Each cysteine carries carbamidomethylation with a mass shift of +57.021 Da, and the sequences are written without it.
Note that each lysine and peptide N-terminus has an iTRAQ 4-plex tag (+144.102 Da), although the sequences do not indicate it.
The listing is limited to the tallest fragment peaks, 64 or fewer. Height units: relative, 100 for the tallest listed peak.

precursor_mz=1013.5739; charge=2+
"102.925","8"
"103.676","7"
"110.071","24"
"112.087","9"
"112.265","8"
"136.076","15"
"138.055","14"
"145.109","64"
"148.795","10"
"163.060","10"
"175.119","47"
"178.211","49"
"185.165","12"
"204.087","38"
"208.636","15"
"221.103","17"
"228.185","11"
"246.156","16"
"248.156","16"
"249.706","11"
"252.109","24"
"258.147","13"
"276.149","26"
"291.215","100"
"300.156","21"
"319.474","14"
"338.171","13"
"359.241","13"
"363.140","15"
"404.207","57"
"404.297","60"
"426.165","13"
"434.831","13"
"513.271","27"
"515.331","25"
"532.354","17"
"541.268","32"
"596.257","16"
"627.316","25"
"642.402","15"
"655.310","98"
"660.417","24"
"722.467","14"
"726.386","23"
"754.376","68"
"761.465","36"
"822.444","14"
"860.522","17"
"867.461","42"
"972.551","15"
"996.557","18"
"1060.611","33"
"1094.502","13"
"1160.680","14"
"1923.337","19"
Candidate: MQHNVLVAEVTQQLK, 99%
Chemical formula: C83[13C]6H152N24[15N]2O25S; Calculated monoisotopic mass: 2025.1285 Da; Bonds covered: 13 of 14; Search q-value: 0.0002; Measured neutral mass: 2025.133 Da; Order not fixed by the main ion series: A8-E9
Peak annotations:
- 291.215: y(1)
- 655.310: b(4)
- 754.376: b(5)
- 145.109: tag ion
- 404.297: y(2)
- 404.207: b(2)
- 867.461: b(6)
- 761.465: y(5)
- 1060.611: y(8)
- 541.268: b(3)
- 513.271: a(3)
- 276.149: b(1)
- 515.331: y(3)-NH3
- 627.316: a(4)
- 110.071: Imm-H
- 252.109: internal HN
- 660.417: y(4)
- 726.386: a(5)
- 300.156: internal VAE
- 532.354: y(3)
- 860.522: y(6)
- 248.156: a(1)
- 972.551: y(7)-NH3
- 642.402: y(4)-H2O

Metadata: Source species: Mus musculus. Peptides were generated by digestion with trypsin. MS used: Q Exactive.